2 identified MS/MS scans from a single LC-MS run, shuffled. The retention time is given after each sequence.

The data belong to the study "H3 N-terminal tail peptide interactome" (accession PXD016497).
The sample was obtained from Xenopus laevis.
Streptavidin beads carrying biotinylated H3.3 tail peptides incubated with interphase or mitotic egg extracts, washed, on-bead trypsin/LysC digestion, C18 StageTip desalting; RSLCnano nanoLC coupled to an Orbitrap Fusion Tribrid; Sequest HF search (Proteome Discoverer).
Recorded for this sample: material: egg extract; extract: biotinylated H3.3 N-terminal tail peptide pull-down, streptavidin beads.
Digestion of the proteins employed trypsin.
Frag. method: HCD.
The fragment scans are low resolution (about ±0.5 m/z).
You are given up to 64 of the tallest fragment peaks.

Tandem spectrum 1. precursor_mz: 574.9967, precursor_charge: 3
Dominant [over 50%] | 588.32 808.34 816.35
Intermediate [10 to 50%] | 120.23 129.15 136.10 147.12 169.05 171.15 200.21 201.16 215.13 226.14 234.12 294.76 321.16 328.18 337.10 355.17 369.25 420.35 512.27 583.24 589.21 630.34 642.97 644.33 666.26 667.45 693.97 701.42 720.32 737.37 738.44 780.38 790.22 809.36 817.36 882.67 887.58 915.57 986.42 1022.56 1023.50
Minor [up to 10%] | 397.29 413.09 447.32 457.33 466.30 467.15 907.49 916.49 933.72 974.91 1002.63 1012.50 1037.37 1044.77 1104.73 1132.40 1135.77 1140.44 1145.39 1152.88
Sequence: KGVNLPGAAVDLPAVSSK 99%
Labelled peaks: y1 (147.12), y2 (234.12), y3 (321.16), y4 (420.35), y6 (588.32), y6^2 (294.76), y7 (701.42), y8 (816.35), y9 (915.57), y10 (986.42), b4^2 (200.21), b5 (512.27), b7 (666.26), b8 (737.37), b8^2 (369.25), b9 (808.34), b10 (907.49), b11 (1022.56), b12 (1135.77), y1-H2O (129.15), b2-NH3 (169.05), y15^2 or b8-NH3 (720.32), y6 13C (589.21), b7 13C (667.45), b8 13C (738.44), b9 13C (809.36), y8 13C (817.36), y9 13C (916.49), b11 13C (1023.50)
tR = 51.8 min

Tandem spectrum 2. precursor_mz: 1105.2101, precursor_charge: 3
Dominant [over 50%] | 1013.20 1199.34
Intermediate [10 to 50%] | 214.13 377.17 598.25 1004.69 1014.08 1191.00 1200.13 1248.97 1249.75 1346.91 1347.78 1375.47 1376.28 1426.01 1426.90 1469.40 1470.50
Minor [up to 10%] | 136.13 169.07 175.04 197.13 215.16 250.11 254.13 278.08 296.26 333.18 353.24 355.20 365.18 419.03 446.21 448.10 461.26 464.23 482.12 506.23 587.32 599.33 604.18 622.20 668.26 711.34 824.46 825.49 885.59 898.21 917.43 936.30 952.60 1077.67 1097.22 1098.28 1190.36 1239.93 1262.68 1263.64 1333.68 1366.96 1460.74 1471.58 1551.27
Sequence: VNYSTGPVVWGEPGTNGQHAFYQLIHQGTR 99%
Labelled peaks: y1 (175.04), y3 (333.18), y4 (461.26), y5 (598.25), y6 (711.34), y7 (824.46), y8 (952.60), y10 (1262.68), y11 (1333.68), y15^2 (885.59), y18^2 (1013.20), y19^2 (1077.67), y21^2 (1199.34), y22^2 (1248.97), y24^2 (1346.91), y25^2 (1375.47), y26^2 (1426.01), y27^2 (1469.40), b2 (214.13), b3 (377.17), b4 (464.23), b6 (622.20), b9 (917.43), y20-H2O^2 (1097.22), b2-NH3 (197.13), b4-H2O (446.21), b6-H2O (604.18), y21-H2O^2 or y21-NH3^2 (1190.36), immonium Y (136.13), y5 13C (599.33), y7 13C (825.49)
tR = 69.5 min